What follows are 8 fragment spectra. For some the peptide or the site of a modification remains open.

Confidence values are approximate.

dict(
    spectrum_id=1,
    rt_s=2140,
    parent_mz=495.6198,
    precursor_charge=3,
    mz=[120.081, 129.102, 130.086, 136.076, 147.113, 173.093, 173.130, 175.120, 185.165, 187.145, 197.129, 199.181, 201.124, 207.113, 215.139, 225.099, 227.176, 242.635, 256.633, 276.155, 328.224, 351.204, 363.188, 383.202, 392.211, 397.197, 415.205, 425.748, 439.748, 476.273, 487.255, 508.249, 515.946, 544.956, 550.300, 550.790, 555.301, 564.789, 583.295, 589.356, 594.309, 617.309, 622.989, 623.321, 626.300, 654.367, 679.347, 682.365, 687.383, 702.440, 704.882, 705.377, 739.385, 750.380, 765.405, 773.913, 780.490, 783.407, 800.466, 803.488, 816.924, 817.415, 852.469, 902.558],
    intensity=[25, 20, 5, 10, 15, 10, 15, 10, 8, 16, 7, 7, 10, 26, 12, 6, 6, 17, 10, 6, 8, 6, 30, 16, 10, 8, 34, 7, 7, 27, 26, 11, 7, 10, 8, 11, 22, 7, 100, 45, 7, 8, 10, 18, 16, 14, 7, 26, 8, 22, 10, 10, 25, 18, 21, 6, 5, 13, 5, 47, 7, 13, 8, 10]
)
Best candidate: (+57.02)-RGGSPAVTLLISEK
Assignment confidence: 60%
Observed mass: 1483.838 Da
Identified fragments:
* 147.113 = y1
* 276.155 = y2
* 363.188 = y3
* 476.273 = y4
* 589.356 = y5
* 702.440 = y6
* 803.488 = y7
* 902.558 = y8
* 415.205 = b4
* 256.633 = b5²⁺
* 583.295 = b6
* 682.365 = b7
* 783.407 = b8
* 392.211 = b8²⁺
* 129.102 = y1-H2O
* 130.086 = y1-NH3
* 173.093 = y3-H2O²⁺
* 397.197 = b4-H2O
* 765.405 = b8-H2O
* 383.202 = b8-H2O²⁺
* 439.748 = b9-H2O²⁺
* 555.301 = a6
* 654.367 = a7
* 173.130 = VT-CO internal
* 187.145 = TL-CO internal
* 197.129 = TL-H2O internal
* 199.181 = LL-CO internal
* 201.124 = VT internal
* 215.139 = TL internal
* 227.176 = LL internal
* 328.224 = TLL internal

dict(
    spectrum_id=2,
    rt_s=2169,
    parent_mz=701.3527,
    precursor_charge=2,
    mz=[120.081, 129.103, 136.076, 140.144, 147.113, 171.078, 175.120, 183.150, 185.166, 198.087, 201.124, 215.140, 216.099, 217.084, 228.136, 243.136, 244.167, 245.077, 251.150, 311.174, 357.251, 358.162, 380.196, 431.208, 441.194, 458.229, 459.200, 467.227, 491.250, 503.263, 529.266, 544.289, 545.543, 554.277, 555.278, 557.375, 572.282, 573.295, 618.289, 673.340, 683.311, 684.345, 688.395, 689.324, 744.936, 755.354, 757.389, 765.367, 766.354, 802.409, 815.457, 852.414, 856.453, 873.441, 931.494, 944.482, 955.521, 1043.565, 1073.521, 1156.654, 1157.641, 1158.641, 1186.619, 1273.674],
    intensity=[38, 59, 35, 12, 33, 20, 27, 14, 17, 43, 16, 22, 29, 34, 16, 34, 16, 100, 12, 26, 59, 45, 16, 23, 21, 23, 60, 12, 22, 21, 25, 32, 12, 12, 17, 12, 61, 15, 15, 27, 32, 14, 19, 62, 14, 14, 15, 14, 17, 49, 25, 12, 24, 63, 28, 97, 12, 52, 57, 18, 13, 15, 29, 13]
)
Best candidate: (+57.02)-ASLEAAIADAEQR
Assignment confidence: 70%
Observed mass: 1400.691 Da
Identified fragments:
* 175.120 = y1
* 503.263 = y4
* 618.289 = y5
* 689.324 = y6
* 802.409 = y7
* 873.441 = y8
* 944.482 = y9
* 1073.521 = y10
* 1186.619 = y11
* 216.099 = b2
* 458.229 = b4
* 529.266 = b5
* 198.087 = b2-H2O
* 311.174 = b3-H2O

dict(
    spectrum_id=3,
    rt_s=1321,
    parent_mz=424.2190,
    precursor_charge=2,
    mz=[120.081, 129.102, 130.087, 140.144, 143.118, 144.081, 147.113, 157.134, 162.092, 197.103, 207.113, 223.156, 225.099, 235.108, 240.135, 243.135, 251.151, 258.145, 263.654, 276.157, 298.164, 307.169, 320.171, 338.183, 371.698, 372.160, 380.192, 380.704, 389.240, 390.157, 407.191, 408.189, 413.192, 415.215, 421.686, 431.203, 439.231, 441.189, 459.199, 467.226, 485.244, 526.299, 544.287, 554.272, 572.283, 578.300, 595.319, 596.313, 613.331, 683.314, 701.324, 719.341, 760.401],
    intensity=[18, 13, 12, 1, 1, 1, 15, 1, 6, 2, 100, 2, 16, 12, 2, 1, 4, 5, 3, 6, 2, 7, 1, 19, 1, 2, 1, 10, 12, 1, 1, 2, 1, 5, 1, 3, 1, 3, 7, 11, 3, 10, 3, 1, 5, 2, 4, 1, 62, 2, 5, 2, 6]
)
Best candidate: SFSHIEK
Assignment confidence: 99%
Calculated monoisotopic mass: 846.4236 Da
Precursor error: -0.1 ppm
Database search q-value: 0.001
Protein: Cyclic GMP-AMP synthase (CGAS, Q8N884)
Observed mass: 846.423 Da
Stretches of unproven order: none
Identified fragments:
* 147.113 = y1
* 276.157 = y2
* 389.240 = y3
* 526.299 = y4
* 263.654 = y4²⁺
* 613.331 = y5
* 307.169 = y5²⁺
* 760.401 = y6
* 380.704 = y6²⁺
* 235.108 = b2
* 459.199 = b4
* 572.283 = b5
* 701.324 = b6
* 129.102 = y1-H2O
* 130.087 = y1-NH3
* 258.145 = y2-H2O
* 595.319 = y5-H2O
* 298.164 = y5-H2O²⁺
* 371.698 = y6-H2O²⁺
* 441.189 = b4-H2O
* 554.272 = b5-H2O
* 683.314 = b6-H2O
* 207.113 = a2
* 431.203 = a4
* 544.287 = a5
* 415.215 = parent-H2O²⁺
* 197.103 = SH-CO internal
* 223.156 = HI-CO internal
* 225.099 = SH internal
* 243.135 = IE internal
* 251.151 = HI internal
* 320.171 = SHI-H2O internal
* 338.183 = SHI internal
* 380.192 = HIE internal
* 467.226 = SHIE internal
* 120.081 = imm(F)

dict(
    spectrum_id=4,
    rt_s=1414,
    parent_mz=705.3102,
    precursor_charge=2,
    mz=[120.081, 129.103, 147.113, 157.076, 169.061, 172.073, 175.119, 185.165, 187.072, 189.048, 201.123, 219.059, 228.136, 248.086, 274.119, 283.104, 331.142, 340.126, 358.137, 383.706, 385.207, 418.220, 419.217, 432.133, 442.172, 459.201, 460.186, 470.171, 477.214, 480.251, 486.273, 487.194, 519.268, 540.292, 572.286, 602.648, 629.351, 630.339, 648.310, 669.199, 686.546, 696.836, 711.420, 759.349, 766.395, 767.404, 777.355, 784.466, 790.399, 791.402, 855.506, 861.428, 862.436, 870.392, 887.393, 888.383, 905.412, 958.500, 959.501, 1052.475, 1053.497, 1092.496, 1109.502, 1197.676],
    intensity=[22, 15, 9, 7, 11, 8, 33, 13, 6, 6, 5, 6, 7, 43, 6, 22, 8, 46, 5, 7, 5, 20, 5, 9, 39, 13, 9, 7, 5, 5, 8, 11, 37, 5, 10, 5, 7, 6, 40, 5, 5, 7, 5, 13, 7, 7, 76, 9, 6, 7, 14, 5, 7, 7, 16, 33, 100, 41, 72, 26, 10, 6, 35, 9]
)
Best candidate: no peptide assigned
Observed mass: 1408.606 Da

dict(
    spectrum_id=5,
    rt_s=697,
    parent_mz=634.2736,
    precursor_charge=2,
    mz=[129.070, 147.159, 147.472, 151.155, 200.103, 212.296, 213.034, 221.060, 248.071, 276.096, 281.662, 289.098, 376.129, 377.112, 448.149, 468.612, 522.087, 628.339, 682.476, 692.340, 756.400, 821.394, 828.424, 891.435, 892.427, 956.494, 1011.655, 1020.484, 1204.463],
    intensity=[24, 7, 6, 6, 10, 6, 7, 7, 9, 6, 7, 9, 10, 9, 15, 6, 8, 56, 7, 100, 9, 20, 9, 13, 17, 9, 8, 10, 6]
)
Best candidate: SC(+57.02)Q(+0.98)AQPTTM(+15.99)AR
Assignment confidence: 50%
Other possibilities: SC(+57.02)QAQ(+0.98)PTTM(+15.99)AR - 25%
These differ only in where the modification sits.
Observed mass: 1266.533 Da
Identified fragments (top candidate):
* 692.340 = y6
* 891.435 = y8
* 1020.484 = y9
* 248.071 = b2
* 377.112 = b3
* 448.149 = b4
* 628.339 = y6-CH4SO
* 756.400 = y7-CH4SO

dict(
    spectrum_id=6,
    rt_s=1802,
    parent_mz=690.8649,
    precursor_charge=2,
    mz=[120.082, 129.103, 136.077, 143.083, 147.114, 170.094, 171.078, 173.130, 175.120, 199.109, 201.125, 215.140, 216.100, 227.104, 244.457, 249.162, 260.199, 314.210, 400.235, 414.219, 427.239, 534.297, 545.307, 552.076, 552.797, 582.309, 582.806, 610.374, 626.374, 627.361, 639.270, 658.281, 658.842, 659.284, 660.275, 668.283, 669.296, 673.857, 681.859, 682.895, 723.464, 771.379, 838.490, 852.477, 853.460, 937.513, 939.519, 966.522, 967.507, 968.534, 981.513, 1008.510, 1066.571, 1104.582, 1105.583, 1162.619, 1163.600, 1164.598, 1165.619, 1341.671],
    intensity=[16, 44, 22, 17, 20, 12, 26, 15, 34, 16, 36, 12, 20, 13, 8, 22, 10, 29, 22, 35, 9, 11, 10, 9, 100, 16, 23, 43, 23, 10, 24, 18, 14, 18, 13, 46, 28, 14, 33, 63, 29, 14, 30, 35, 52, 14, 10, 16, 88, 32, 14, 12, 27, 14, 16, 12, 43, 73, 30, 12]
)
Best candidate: YLHEN(+0.98)LPIPQR
Assignment confidence: 99%
Calculated monoisotopic mass: 1379.7197 Da
Precursor error: -3.3 ppm
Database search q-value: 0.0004
Protein: Delta-1-pyrroline-5-carboxylate synthase (ALDH18A1, P54886)
Observed mass: 1379.715 Da
Stretches of unproven order: Y1-L2, P7-I8, P9-Q10
Identified fragments:
* 175.120 = y1
* 400.235 = y3
* 610.374 = y5
* 723.464 = y6
* 838.490 = y7
* 1104.582 = y9
* 552.797 = y9²⁺
* 414.219 = b3
* 658.281 = b5
* 771.379 = b6
* 981.513 = b8
* 249.162 = a2
* 681.859 = parent-H2O²⁺
* 136.077 = imm(Y)
* 1105.583 = y9 13C

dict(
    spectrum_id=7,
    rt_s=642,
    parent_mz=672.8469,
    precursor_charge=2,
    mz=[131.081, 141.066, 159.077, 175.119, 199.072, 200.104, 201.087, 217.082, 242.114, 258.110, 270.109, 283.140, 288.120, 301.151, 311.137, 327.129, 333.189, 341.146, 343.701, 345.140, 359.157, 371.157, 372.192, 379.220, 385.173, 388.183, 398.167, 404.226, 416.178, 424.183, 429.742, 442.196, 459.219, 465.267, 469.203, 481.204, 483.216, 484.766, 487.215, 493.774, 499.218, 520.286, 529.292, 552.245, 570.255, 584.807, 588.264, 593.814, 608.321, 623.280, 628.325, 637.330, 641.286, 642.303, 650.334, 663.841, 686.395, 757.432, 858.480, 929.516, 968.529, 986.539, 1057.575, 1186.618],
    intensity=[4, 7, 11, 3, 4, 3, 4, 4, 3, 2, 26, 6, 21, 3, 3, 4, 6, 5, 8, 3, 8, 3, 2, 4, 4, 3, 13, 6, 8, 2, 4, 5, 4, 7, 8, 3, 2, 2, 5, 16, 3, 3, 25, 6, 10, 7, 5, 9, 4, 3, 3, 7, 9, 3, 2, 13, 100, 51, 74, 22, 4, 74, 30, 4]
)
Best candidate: ASEAGATAPK(+57.02)ASAR
Assignment confidence: 75%
Observed mass: 1343.679 Da
Identified fragments:
* 175.119 = y1
* 333.189 = y3
* 404.226 = y4
* 686.395 = y6
* 757.432 = y7
* 379.220 = y7²⁺
* 858.480 = y8
* 429.742 = y8²⁺
* 929.516 = y9
* 465.267 = y9²⁺
* 986.539 = y10
* 493.774 = y10²⁺
* 1057.575 = y11
* 529.292 = y11²⁺
* 1186.618 = y12
* 593.814 = y12²⁺
* 637.330 = y13²⁺
* 159.077 = b2
* 288.120 = b3
* 359.157 = b4
* 416.178 = b5
* 487.215 = b6
* 588.264 = b7
* 968.529 = y10-H2O
* 484.766 = y10-H2O²⁺
* 520.286 = y11-H2O²⁺
* 584.807 = y12-H2O²⁺
* 628.325 = y13-H2O²⁺
* 141.066 = b2-H2O
* 270.109 = b3-H2O
* 341.146 = b4-H2O
* 398.167 = b5-H2O
* 469.203 = b6-H2O
* 570.255 = b7-H2O
* 641.286 = b8-H2O
* 131.081 = a2
* 388.183 = a5
* 459.219 = a6
* 663.841 = parent-H2O²⁺
* 199.072 = SE-H2O internal
* 200.104 = AGA internal
* 201.087 = EA internal
* 217.082 = SE internal
* 258.110 = EAG internal
* 301.151 = AGAT internal
* 345.140 = SEAG internal

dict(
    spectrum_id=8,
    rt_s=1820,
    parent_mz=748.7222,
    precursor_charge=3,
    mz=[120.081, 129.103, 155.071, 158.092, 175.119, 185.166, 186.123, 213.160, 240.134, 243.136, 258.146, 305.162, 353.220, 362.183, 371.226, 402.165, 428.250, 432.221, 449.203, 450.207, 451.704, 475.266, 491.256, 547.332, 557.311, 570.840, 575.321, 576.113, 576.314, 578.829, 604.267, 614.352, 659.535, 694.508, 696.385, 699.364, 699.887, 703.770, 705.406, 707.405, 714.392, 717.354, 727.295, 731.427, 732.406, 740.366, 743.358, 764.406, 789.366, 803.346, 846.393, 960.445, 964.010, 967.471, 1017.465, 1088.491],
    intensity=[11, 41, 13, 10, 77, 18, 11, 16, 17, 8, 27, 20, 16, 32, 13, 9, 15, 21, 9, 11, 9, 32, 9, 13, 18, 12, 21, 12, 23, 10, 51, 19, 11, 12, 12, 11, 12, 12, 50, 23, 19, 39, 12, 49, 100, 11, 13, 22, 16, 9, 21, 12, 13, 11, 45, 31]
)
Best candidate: AK(+57.02)ESLKELSLAGNELGDEGAR
Assignment confidence: 20%
Other possibilities: (+57.02)-AKESLKELSLAGNELGDEGAR - 10%; AKESLK(+57.02)ELSLAGNELGDEGAR - 5%
These differ only in where the modification sits.
Observed mass: 2243.145 Da
Identified fragments (top candidate):
* 175.119 = y1
* 432.221 = y4
* 604.267 = y6
* 717.354 = y7
* 846.393 = y8
* 960.445 = y9
* 1017.465 = y10
* 1088.491 = y11
* 578.829 = b10²⁺
* 614.352 = b11²⁺
* 699.887 = b13²⁺
* 764.406 = b14²⁺
* 158.092 = y1-NH3
* 240.134 = b2-NH3
* 120.081 = b2-H2O²⁺

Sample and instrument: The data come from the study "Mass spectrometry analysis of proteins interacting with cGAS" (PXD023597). Species sampled: Homo sapiens. Digestion was done with trypsin. Peptides were fragmented with HCD and the spectra were recorded on LTQ Orbitrap Elite.